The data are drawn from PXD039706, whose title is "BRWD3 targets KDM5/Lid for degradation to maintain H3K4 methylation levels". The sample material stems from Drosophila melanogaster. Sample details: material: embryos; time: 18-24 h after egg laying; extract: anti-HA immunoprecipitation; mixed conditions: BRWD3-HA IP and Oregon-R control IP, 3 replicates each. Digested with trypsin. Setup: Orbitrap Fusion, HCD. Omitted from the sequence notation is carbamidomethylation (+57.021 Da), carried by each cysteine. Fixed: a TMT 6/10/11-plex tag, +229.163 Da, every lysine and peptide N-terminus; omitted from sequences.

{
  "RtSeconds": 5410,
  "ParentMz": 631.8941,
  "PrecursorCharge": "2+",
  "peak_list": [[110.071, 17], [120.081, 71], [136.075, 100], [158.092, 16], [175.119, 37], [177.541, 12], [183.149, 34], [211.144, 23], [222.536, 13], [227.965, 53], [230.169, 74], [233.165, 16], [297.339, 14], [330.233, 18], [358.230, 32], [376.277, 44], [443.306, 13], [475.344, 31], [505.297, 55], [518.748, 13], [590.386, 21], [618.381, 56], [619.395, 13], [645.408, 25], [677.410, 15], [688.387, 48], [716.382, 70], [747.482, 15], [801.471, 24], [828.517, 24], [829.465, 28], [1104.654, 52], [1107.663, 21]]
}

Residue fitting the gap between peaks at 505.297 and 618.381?
Measured gap 113.084 versus residue mass 113.084: a match to leucine or isoleucine (L/I).

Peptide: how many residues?
8 amino acid residues.

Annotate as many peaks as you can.
imm. F (120.081) | y1-NH3 (158.092) | y1 (175.119) | intact tag (230.169) | a1 (330.233) | b1 (358.230) | b2 (505.297) | a3 (590.386) | b3 (618.381) | y5 (645.408) | b5 (828.517)

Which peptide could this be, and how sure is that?
#1 QFLPIFLR, probability 0.98

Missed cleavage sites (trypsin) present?
No site was missed.

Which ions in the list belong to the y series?
y1 and y5.

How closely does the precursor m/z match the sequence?
The m/z calculates to 631.8948, so the error is -1.0 ppm.

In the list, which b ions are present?
b1, b2, b3 and b5.